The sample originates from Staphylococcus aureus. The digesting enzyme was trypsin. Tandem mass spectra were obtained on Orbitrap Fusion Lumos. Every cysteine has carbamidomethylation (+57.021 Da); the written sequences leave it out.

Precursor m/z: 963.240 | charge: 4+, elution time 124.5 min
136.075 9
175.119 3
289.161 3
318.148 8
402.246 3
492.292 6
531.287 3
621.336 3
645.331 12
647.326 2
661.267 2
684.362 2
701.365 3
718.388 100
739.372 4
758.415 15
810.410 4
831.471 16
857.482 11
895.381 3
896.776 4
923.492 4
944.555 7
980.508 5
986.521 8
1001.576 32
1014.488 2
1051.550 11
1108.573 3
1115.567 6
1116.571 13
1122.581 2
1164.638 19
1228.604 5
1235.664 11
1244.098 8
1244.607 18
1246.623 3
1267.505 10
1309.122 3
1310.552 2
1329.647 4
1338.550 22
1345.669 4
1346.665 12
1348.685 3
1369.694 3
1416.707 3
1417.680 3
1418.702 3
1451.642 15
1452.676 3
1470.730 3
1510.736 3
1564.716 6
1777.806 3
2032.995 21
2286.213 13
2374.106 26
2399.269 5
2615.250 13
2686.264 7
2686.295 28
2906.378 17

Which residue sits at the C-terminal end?
Residue: arginine (R).

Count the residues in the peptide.
A total of 34 residues.

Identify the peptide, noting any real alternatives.
SSNEADKYDEQALLAQIRPEDLQAYGLIPEFIGR
Chance of being right: 0.99

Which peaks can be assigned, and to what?
136.075 = imm(Y) | 175.119 = y1 | 492.292 = y4 | 621.336 = y5 | 661.267 = b12-NH3²⁺ | 701.365 = y6-NH3 | 718.388 = y6 | 831.471 = y7 | 895.381 = b8 | 944.555 = y8 | 1001.576 = y9 | 1164.638 = y10 | 1235.664 = y11 | 1244.098 = b22²⁺ | 1244.607 = b22²⁺+i | 1267.505 = b11 | 1310.552 = a12 | 1338.550 = b12 | 1451.642 = b13 | 1564.716 = b14 | 2032.995 = b18 | 2286.213 = y20 | 2374.106 = b21 | 2615.250 = b23 | 2686.295 = b24 | 2906.378 = b26

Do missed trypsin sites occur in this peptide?
Cleavage was missed after K7, for a total of 1.

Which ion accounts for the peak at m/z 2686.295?
At m/z 2686.295 the ion is b24, which denotes the first 24 residues (SSNEADKYDEQALLAQIRPEDLQA), charge 1+.

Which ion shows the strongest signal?
m/z: 718.388 | Ion: y6 | Description: the last 6 residues (PEFIGR), charge 1+

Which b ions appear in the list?
b8, b11, b12, b13, b14, b18, b21, b22, b23, b24 and b26.